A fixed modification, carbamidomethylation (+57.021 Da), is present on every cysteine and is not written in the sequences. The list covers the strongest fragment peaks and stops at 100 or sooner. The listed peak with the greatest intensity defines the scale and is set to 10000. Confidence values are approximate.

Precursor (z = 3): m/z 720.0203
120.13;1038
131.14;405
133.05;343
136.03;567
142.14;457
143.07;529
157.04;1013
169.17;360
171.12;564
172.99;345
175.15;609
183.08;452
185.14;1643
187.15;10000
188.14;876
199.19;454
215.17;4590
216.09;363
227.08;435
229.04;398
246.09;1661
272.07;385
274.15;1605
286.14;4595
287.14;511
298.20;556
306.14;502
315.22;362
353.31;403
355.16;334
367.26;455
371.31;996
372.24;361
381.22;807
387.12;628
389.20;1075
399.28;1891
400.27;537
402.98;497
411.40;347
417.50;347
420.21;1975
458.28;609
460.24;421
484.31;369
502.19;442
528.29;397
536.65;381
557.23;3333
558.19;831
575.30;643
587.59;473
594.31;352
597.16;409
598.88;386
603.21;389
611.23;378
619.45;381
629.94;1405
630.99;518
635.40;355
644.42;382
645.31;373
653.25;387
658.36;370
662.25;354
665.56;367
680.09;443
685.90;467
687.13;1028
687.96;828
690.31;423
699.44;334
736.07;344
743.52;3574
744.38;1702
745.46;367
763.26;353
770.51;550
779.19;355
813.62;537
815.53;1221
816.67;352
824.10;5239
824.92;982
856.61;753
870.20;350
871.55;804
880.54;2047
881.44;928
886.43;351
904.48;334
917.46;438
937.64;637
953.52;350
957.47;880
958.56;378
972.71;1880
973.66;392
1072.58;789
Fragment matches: y1 (175.15), y2 (306.14), y3 (420.21), y4 (557.23), y7 (957.47), y8 (1072.58), y9 2+ (594.31), y10 2+ (629.94), y13 2+ (824.10), y14 2+ (880.54), y16 2+ (972.71), b2 (215.17), b3 (286.14), b4 (399.28), y1-H2O (157.04), y14-H2O 2+ (871.55), b4-H2O (381.22), b9-H2O (953.52), a2 (187.15), a4 (371.31), y5 or y12 2+ (743.52), b4 iso1 (400.27), y4 iso1 (558.19), y7 iso1 (958.56)
Best candidate: TIALICLDADDTLWHNMR
Match confidence: confident, 99%
Competing matches: none
Modified residues: only the fixed ones
Calculated monoisotopic mass: 2157.0347 Da
Mass error: +2.0 ppm
Intensity explained: 54%
Cleavages seen: 12 of 17
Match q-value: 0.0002
Neutral mass: 2157.039 Da
Residues whose order the peaks leave open: T1-I2, C6-D8, T12-W14

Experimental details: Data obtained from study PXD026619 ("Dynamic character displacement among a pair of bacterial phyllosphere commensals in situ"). The study covers Rhizobium sp. Leaf68 and Sphingomonas sp. Leaf257. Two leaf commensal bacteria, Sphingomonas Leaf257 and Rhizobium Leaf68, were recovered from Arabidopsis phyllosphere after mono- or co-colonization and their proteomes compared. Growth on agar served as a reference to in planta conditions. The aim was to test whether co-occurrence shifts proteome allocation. Proteolysis was carried out with trypsin. Tandem mass spectra were obtained on Orbitrap Fusion by means of HCD fragmentation. The fragment scans are low resolution (about ±0.5 m/z).